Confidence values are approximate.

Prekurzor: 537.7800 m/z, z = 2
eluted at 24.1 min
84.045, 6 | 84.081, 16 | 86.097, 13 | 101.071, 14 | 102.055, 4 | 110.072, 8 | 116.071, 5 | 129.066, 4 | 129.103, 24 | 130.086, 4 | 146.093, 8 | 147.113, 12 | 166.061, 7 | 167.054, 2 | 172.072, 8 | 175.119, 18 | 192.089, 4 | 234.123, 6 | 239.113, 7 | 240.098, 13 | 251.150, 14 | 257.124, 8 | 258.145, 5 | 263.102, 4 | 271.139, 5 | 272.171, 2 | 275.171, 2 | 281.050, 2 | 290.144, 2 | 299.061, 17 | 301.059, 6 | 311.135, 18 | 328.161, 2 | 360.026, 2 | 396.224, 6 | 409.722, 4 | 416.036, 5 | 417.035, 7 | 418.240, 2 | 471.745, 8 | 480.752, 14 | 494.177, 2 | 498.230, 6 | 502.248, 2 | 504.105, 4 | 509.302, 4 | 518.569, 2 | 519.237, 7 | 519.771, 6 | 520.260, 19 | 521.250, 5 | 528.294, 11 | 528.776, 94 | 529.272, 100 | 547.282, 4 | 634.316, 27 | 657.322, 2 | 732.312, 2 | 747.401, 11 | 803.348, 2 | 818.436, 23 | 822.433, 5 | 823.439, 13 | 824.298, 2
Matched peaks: 175.119: y1 +R, 290.144: y2 +D, 418.240: y3 +K, 547.282: y4 +E, 634.316: y5 +S, 747.401: y6 +I, 818.436: y7 +A, 409.722: y7^2, 257.124: b2 +QQ, 328.161: b3 +A, 657.322: b6 +ISE, 239.113: b2-18, 240.098: b2-17, 311.135: b3-17, 101.071: a1, 528.776: p-18^2, 529.272: p-17^2, 258.145: int. EK, 84.045: imm E-18, 84.081: imm K-17, 86.097: imm L/I, 102.055: imm E
Matches:
#1 QQAISEKDR	99%
Elemental formula: C43H75N15O17
Calculated monoisotopic mass: 1073.5465 Da
Matched intensity: 59%
Protein's organism: Homo sapiens
Observed mass: 1073.545 Da
Order not fixed by the main ion series: none

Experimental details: The sample was taken from Homo sapiens. For these spectra the fragmentation method was HCD.